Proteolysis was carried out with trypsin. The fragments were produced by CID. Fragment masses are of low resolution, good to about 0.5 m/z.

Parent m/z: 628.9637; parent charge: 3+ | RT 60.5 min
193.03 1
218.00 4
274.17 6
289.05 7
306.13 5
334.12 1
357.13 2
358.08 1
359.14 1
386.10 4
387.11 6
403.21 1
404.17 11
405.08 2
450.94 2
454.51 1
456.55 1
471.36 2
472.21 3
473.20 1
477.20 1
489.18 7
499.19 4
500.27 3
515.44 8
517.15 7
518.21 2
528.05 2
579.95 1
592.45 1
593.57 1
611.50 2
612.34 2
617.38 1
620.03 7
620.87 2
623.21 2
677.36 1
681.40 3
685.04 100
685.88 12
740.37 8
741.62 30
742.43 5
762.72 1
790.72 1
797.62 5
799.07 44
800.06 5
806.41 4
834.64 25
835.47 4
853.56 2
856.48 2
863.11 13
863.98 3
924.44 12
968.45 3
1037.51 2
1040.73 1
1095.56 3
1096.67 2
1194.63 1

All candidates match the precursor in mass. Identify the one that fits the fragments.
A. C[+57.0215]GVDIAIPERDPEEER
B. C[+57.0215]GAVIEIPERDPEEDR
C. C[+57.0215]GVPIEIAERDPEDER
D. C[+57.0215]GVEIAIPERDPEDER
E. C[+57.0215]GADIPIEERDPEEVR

E fits best.

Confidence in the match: 99%
Fragment ions:
* 218.00 = b2
* 274.17 = y2
* 289.05 = b3
* 404.17 = b4
* 405.08 = b4 13C
* 499.19 = b5-H2O
* 515.44 = y8++
* 517.15 = b5
* 518.21 = b5 13C
* 685.04 = y11++
* 741.62 = y12++ or b13++
* 799.07 = y13++
* 806.41 = b14++
* 834.64 = y14++
* 863.11 = y15++